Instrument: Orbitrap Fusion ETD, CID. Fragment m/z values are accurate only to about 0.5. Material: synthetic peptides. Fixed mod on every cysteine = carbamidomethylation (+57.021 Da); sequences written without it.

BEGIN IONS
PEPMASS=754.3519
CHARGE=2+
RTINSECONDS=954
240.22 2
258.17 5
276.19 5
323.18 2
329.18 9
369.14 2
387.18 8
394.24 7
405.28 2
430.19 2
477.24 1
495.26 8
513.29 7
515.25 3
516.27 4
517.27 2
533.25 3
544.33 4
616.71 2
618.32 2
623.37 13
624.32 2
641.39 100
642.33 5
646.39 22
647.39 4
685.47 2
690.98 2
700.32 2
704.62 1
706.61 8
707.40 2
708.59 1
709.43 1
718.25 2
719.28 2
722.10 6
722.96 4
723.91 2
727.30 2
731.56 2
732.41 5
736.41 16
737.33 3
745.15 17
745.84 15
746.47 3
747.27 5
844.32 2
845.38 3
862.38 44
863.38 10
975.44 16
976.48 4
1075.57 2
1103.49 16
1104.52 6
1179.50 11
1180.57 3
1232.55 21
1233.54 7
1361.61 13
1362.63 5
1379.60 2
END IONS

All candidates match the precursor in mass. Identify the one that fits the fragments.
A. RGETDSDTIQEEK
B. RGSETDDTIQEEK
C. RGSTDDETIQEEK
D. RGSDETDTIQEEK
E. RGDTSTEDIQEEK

Answer: E, RGDTSTEDIQEEK. Matched fragment ions of the b and y series: 13 for A, 14 for B, 13 for C, 13 for D and 16 for E.

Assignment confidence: 99%
Annotation: 258.17 -> y2-H2O; 276.19 -> y2; 329.18 -> b3; 387.18 -> y3-H2O; 405.28 -> y3; 430.19 -> b4; 515.25 -> y4-H2O; 516.27 -> y4-NH3; 533.25 -> y4; 618.32 -> b6; 646.39 -> y5; 647.39 -> y5 M+1; 745.15 -> p-H2O^2; 747.27 -> b7; 844.32 -> b8-H2O; 845.38 -> b8-NH3; 862.38 -> b8; 863.38 -> b8 M+1; 975.44 -> b9; 976.48 -> b9 M+1; 1103.49 -> b10; 1104.52 -> b10 M+1; 1179.50 -> y10; 1180.57 -> y10 M+1; 1232.55 -> b11; 1233.54 -> b11 M+1; 1361.61 -> b12; 1362.63 -> b12 M+1